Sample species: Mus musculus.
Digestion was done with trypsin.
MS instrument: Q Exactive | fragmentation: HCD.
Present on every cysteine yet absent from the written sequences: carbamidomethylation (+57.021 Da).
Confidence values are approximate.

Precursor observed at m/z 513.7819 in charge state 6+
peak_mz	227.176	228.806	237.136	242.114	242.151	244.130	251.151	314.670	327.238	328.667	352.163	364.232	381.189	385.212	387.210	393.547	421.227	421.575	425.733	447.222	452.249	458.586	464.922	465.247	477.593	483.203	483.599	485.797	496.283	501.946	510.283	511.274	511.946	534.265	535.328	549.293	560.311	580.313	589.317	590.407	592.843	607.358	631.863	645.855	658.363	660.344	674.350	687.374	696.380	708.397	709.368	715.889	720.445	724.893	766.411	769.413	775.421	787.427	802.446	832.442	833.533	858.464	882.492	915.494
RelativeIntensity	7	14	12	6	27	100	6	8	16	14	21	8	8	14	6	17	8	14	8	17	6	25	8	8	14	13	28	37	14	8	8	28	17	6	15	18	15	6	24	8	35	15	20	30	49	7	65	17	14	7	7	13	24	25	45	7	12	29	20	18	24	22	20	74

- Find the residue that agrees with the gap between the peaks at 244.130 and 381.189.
  Here the gap is 137.059, a match for histidine (H) with its residue mass of 137.059.

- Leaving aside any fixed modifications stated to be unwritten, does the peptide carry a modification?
  Negative.

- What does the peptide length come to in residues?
  28 residues.

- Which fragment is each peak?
  244.13 = y2; 658.36 = y11++; 766.41 = b15-H2O++; 485.80 = y8++; 592.84 = y10++; 645.86 = b12++; 483.60 = b14+++; 724.89 = b14++; 720.45 = y6; 833.53 = y7; 589.32 = b11++; 352.16 = internal DVH; 882.49 = b8; 832.44 = b16++; 687.37 = b13-H2O++; 607.36 = y5; 535.33 = y9++; 385.21 = b7++; 696.38 = b13++; 328.67 = b6++; 483.20 = internal MDVH; 715.89 = b14-H2O++; 775.42 = b15++; 237.14 = internal VH; 381.19 = y3; 510.28 = b9++; 465.25 = internal DVHL; 227.18 = internal LL; 769.41 = b7; 580.31 = b11-H2O++; 251.15 = internal HL

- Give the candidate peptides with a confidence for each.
  FRGGTHLLHTGLTGTNVMDVHLLILHPQ - 99%

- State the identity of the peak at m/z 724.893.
  Assignment for m/z 724.893: b14++, i.e. the first 14 residues (FRGGTHLLHTGLTG), charge 2+.